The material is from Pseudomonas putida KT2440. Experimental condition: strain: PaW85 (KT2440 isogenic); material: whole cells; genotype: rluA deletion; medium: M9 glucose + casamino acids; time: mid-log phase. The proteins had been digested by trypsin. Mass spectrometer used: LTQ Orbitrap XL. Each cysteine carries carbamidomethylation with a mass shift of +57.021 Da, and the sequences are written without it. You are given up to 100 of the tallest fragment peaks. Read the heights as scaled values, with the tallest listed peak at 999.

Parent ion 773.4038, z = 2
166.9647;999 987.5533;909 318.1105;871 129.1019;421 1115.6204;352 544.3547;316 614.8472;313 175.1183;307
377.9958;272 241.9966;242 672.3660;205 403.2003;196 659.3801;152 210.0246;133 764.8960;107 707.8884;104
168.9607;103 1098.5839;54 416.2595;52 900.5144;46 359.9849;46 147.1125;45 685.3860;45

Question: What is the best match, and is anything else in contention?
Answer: MADLQSQLDKLQR [high]

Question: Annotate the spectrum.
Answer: 175.12 (y1); 416.26 (y3); 544.35 (y4); 659.38 (y5); 900.51 (y7); 987.55 (y8); 1115.62 (y9); 614.85 (y10++); 672.37 (y11++); 707.89 (y12++); 318.11 (b3); 1098.58 (y9-NH3); 764.90 (parent-NH3++)

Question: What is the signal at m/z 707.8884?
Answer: The ion y12++ accounts for m/z 707.8884: the last 12 residues (ADLQSQLDKLQR), charge 2+.

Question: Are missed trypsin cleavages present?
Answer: Total missed: 1 (after K10).